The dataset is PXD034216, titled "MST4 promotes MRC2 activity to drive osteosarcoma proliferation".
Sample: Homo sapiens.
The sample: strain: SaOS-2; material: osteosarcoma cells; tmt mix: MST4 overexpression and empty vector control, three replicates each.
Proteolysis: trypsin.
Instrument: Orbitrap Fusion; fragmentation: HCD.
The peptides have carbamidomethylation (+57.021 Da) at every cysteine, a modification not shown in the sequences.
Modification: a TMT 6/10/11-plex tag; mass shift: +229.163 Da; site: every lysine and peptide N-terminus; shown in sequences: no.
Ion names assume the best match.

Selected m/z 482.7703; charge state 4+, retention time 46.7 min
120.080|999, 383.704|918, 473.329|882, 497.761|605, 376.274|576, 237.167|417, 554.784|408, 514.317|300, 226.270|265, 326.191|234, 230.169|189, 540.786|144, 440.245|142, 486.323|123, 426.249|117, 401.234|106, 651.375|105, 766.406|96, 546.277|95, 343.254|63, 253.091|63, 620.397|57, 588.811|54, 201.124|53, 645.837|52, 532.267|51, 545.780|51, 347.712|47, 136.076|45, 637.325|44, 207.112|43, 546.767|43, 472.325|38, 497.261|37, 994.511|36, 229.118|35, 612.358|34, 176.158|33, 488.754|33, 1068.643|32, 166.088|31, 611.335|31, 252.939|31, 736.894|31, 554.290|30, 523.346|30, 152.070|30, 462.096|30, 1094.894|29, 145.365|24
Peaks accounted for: 376.274 is y1, 473.329 is y2, 237.167 is y2^2, 620.397 is y3, 401.234 is b2, 514.317 is b3, 651.375 is b4, 326.191 is b4^2, 766.406 is b5, 383.704 is b5^2, 440.245 is b6^2, 994.511 is b7, 497.761 is b7^2, 554.784 is b8^2, 488.754 is b7-H2O^2, 545.780 is b8-H2O^2, 645.837 is b10-H2O^2, 486.323 is a3, 201.124 is int. IS, 229.118 is int. DL, 253.091 is int. HD, 120.080 is imm. F, 230.169 is intact tag
Candidate: NGIHDLDNISFPK
Posterior probability: 99%
Calculated mass: 1927.0569 Da
Error: -2.5 ppm
Source protein: Proteasome subunit beta type-2 (PSMB2, P49721)
Location: 186-198
Measured neutral mass: 1927.052 Da